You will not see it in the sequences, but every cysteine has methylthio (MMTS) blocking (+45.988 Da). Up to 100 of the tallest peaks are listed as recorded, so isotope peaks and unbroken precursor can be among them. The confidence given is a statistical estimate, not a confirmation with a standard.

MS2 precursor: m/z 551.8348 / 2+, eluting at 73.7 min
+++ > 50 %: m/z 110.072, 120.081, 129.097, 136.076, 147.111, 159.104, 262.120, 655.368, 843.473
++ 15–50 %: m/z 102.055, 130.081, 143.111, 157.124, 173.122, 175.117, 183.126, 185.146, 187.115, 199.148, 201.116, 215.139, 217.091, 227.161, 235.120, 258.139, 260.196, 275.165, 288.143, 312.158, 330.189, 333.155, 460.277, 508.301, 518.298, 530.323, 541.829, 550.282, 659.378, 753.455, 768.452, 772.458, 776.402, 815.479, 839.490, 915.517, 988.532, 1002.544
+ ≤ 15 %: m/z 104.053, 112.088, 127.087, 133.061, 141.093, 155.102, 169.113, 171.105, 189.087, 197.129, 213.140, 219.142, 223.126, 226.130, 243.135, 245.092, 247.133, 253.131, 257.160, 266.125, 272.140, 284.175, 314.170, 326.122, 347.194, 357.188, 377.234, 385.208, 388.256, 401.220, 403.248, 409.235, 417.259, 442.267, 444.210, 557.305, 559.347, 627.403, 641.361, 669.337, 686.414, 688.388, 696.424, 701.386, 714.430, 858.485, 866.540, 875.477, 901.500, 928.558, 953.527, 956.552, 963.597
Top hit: RFIPLSEIK
P(correct): 95%
Modifications: none; Monoisotopic mass: 1101.6546 Da; Precursor error: +0.4 ppm; Bonds covered: 5 of 8; Protein match: Thymocyte nuclear protein 1 (THYN1, Q90679)
Assignments:
| m/z | ion |
|---|---|
| 147.111 | y1 |
| 260.196 | y2 |
| 686.414 | y6 |
| 417.259 | b3 |
| 627.403 | b5 |
| 714.430 | b6 |
| 843.473 | b7 |
| 956.552 | b8 |
| 928.558 | y8-H2O |
| 696.424 | b6-H2O |
| 815.479 | a7 |
| 102.055 | E immonium |
| 112.088 | R-NH3 immonium |
| 120.081 | F immonium |

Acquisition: Sampled organism(s): Gallus gallus. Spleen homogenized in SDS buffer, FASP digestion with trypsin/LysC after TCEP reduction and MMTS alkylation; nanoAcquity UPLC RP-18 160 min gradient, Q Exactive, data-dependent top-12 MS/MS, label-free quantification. The sample: strain: specific-pathogen-free White Leghorn; material: spleen; time: 4 days post-infection. The sample was digested using trypsin. Spectra were acquired on Q Exactive.